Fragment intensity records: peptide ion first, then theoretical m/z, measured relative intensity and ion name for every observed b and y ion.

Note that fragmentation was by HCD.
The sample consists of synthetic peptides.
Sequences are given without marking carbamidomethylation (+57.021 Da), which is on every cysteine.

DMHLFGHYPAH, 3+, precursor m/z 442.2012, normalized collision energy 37
156.077 | 999 <y1+>
227.114 | 128 <y2+>
244.119 | 12 <y4++>
312.648 | 39 <y5++>
324.167 | 268 <y3+>
341.159 | 31 <y6++>
384.134 | 193 <b3+>
414.693 | 20 <y7++>
419.687 | 17 <b7++>
471.235 | 16 <y8++>
487.230 | 84 <y4+>
497.218 | 49 <b4+>
644.286 | 18 <b5+>
681.310 | 21 <y6+>
701.308 | 43 <b6+>
828.379 | 19 <y7+>

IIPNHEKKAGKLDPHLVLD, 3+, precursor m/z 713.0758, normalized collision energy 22
134.045 | 33 <y1+>
227.175 | 298 <b2+>
247.129 | 117 <y2+>
346.197 | 30 <y3+>
516.303 | 15 <b9++>
608.862 | 17 <b11++>
693.393 | 521 <y6+>
722.917 | 910 <b13++>
839.973 | 54 <b15++>
850.478 | 18 <y15++>
896.515 | 93 <b16++>
946.049 | 69 <b17++>
956.026 | 999 <y17++>

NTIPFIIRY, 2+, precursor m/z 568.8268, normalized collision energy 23
182.081 | 13 <y1+>
216.098 | 153 <b2+>
329.182 | 159 <b3+>
338.182 | 11 <y2+>
404.739 | 118 <y6++>
426.235 | 3 <b4+>
451.266 | 24 <y3+>
461.281 | 68 <y7++>
478.290 | 4 <b8++>
564.350 | 29 <y4+>
573.303 | 2 <b5+>
686.387 | 3 <b6+>
711.419 | 14 <y5+>
799.471 | 2 <b7+>
808.472 | 999 <y6+>
921.556 | 69 <y7+>
1022.603 | 2 <y8+>

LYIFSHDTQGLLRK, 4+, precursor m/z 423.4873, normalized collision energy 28
147.113 | 57 <y1+>
277.155 | 166 <b2+>
293.705 | 21 <y5++>
303.214 | 28 <y2+>
356.537 | 20 <y9+++>
385.547 | 36 <y10+++>
408.259 | 33 <y7++>
416.298 | 85 <y3+>
434.570 | 129 <y11+++>
465.772 | 30 <y8++>
472.265 | 267 <y12+++>
526.619 | 112 <y13+++>
529.382 | 23 <y4+>
534.301 | 240 <y9++>
577.817 | 499 <y10++>
586.404 | 142 <y5+>
624.339 | 25 <b5+>
651.352 | 999 <y11++>
707.894 | 127 <y12++>
714.462 | 30 <y6+>
815.510 | 48 <y7+>
930.537 | 72 <y8+>

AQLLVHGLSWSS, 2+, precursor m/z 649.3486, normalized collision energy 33
106.050 | 174 <y1+>
193.082 | 573 <y2+>
200.103 | 999 <b2+>
313.187 | 343 <b3+>
360.214 | 5 <b7++>
379.161 | 53 <y3+>
416.756 | 6 <b8++>
426.271 | 107 <b4+>
460.272 | 12 <b9++>
466.193 | 15 <y4+>
525.340 | 62 <b5+>
596.827 | 5 <b11++>
636.299 | 13 <y6+>
662.398 | 131 <b6+>
719.420 | 139 <b7+>
773.358 | 126 <y7+>
832.504 | 220 <b8+>
872.426 | 64 <y8+>
919.536 | 253 <b9+>
985.510 | 82 <y9+>
1098.594 | 162 <y10+>
1105.615 | 42 <b10+>
1192.647 | 9 <b11+>

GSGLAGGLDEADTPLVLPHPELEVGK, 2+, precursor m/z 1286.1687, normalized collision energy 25
204.134 | 25 <y2+>
303.203 | 101 <y3+>
315.166 | 27 <b4+>
386.203 | 42 <b5+>
432.245 | 75 <y4+>
443.225 | 27 <b6+>
500.246 | 24 <b7+>
545.329 | 87 <y5+>
613.330 | 94 <b8+>
728.357 | 226 <b9+>
771.425 | 483 <y7+>
857.400 | 132 <b10+>
908.484 | 67 <y8+>
928.437 | 104 <b11+>
980.007 | 26 <y18++>
1005.536 | 999 <y9+>
1036.549 | 46 <y19++>
1043.464 | 622 <b12+>
1065.060 | 73 <y20++>
1093.571 | 190 <y21++>
1118.620 | 709 <y10+>
1129.089 | 163 <y22++>
1135.071 | 70 <b23++>
1144.512 | 292 <b13+>
1184.605 | 139 <b24++>
1185.631 | 93 <y23++>
1213.116 | 55 <b25++>
1214.142 | 124 <y24++>
1217.689 | 91 <y11+>
1330.773 | 20 <y12+>
1354.649 | 49 <b15+>
1427.826 | 529 <y13+>
1453.717 | 280 <b16+>
1528.873 | 487 <y14+>
1566.801 | 252 <b17+>
1643.900 | 130 <y15+>
1714.937 | 89 <y16+>
1800.913 | 138 <b19+>
1843.980 | 93 <y17+>
1959.007 | 72 <y18+>

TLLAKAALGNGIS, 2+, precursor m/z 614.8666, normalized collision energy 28
106.050 | 48 <y1+>
215.139 | 927 <b2+>
219.134 | 196 <y2+>
276.155 | 58 <y3+>
328.223 | 257 <b3+>
399.260 | 119 <b4+>
447.220 | 90 <y5+>
477.293 | 110 <b10++>
505.803 | 596 <b11++>
507.801 | 30 <y11++>
527.355 | 43 <b5+>
560.304 | 98 <y6+>
562.345 | 17 <b12++>
598.392 | 101 <b6+>
631.341 | 30 <y7+>
669.429 | 195 <b7+>
702.378 | 27 <y8+>
782.513 | 281 <b8+>
830.473 | 98 <y9+>
839.535 | 94 <b9+>
901.510 | 204 <y10+>
953.578 | 63 <b10+>
1010.599 | 999 <b11+>
1014.594 | 410 <y11+>
1123.683 | 14 <b12+>

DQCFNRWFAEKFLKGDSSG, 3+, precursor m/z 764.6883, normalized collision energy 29
163.071 | 348 <y2+>
244.093 | 999 <b2+>
250.103 | 101 <y3+>
404.123 | 351 <b3+>
411.172 | 194 <b6++>
422.152 | 77 <y5+>
469.751 | 357 <y9++>
504.211 | 168 <b7++>
534.272 | 123 <y10++>
550.247 | 575 <y6+>
569.791 | 215 <y11++>
577.745 | 91 <b8++>
613.264 | 143 <b9++>
643.325 | 158 <y12++>
663.331 | 472 <y7+>
736.364 | 291 <y13++>
810.399 | 932 <y8+>
814.415 | 183 <y14++>
815.367 | 348 <b12++>
821.336 | 306 <b6+>
871.436 | 276 <y15++>
871.909 | 363 <b13++>
935.956 | 216 <b14++>
938.494 | 412 <y9+>
944.971 | 590 <y16++>
964.467 | 146 <b15++>
1007.415 | 349 <b7+>
1021.981 | 159 <b16++>
1024.986 | 821 <y17++>
1065.497 | 116 <b17++>
1067.537 | 246 <y10+>
1138.574 | 254 <y11+>
1154.484 | 183 <b8+>
1225.521 | 195 <b9+>
1354.563 | 241 <b10+>

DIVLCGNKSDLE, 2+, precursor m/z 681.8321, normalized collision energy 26
148.060 | 308 <y1+>
229.118 | 866 <b2+>
261.145 | 261 <y2+>
328.187 | 999 <b3+>
376.171 | 18 <y3+>
441.271 | 211 <b4+>
461.700 | 104 <y8++>
463.203 | 26 <y4+>
494.250 | 16 <b9++>
518.242 | 208 <y9++>
551.763 | 133 <b10++>
567.777 | 160 <y10++>
591.298 | 64 <y5+>
601.301 | 41 <b5+>
608.306 | 25 <b11++>
624.319 | 13 <y11++>
658.323 | 12 <b6+>
705.341 | 50 <y6+>
762.363 | 437 <y7+>
900.461 | 16 <b8+>
922.393 | 839 <y8+>
987.493 | 103 <b9+>
1035.478 | 668 <y9+>
1102.520 | 465 <b10+>
1134.546 | 159 <y10+>
1215.604 | 99 <b11+>

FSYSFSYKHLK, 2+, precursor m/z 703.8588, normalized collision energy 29
147.113 | 362 <y1+>
235.108 | 362 <b2+>
260.197 | 272 <y2+>
397.256 | 389 <y3+>
398.171 | 63 <b3+>
461.761 | 92 <y7++>
505.277 | 308 <y8++>
525.351 | 99 <y4+>
574.264 | 51 <b9++>
586.809 | 624 <y9++>
630.325 | 572 <y10++>
688.414 | 214 <y5+>
775.446 | 603 <y6+>
922.515 | 586 <y7+>
1009.547 | 999 <y8+>
1172.610 | 476 <y9+>
1259.642 | 171 <y10+>
1260.605 | 238 <b10+>

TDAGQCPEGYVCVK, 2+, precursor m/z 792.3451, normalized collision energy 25
147.113 | 64 <y1+>
217.082 | 97 <b2+>
246.181 | 39 <y2+>
288.119 | 75 <b3+>
345.140 | 51 <b4+>
406.212 | 179 <y3+>
473.199 | 193 <b5+>
476.234 | 25 <y8++>
505.280 | 112 <y4+>
556.249 | 94 <y9++>
620.278 | 60 <y10++>
633.230 | 233 <b6+>
648.789 | 53 <y11++>
668.344 | 44 <y5+>
684.308 | 229 <y12++>
725.365 | 121 <y6+>
741.821 | 13 <y13++>
854.408 | 32 <y7+>
859.325 | 27 <b8+>
916.346 | 12 <b9+>
951.460 | 999 <y8+>
1079.410 | 37 <b10+>
1111.491 | 507 <y9+>
1178.478 | 48 <b11+>
1239.550 | 38 <y10+>
1296.571 | 85 <y11+>
1338.509 | 21 <b12+>
1367.608 | 19 <y12+>
1437.577 | 17 <b13+>

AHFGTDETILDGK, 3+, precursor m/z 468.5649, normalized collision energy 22
147.113 | 18 <y1+>
204.134 | 329 <y2+>
209.103 | 158 <b2+>
216.626 | 19 <y4++>
273.168 | 127 <y5++>
315.138 | 39 <b6++>
319.161 | 241 <y3+>
323.692 | 101 <y6++>
356.172 | 51 <b3+>
379.659 | 64 <b7++>
413.193 | 25 <b4+>
430.183 | 123 <b8++>
432.245 | 999 <y4+>
514.241 | 78 <b5+>
545.329 | 544 <y5+>
629.268 | 285 <b6+>
646.377 | 392 <y6+>
758.310 | 351 <b7+>
775.420 | 53 <y7+>
859.358 | 342 <b8+>
890.447 | 9 <y8+>
972.442 | 38 <b9+>

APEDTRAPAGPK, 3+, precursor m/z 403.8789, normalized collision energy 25
147.113 | 15 <y1+>
169.097 | 57 <b2+>
244.166 | 22 <y2+>
298.140 | 12 <b3+>
335.661 | 12 <b6++>
399.235 | 665 <y8++>
413.167 | 81 <b4+>
419.706 | 16 <b8++>
456.749 | 109 <y9++>
483.736 | 18 <b10++>
521.270 | 679 <y10++>
569.796 | 999 <y11++>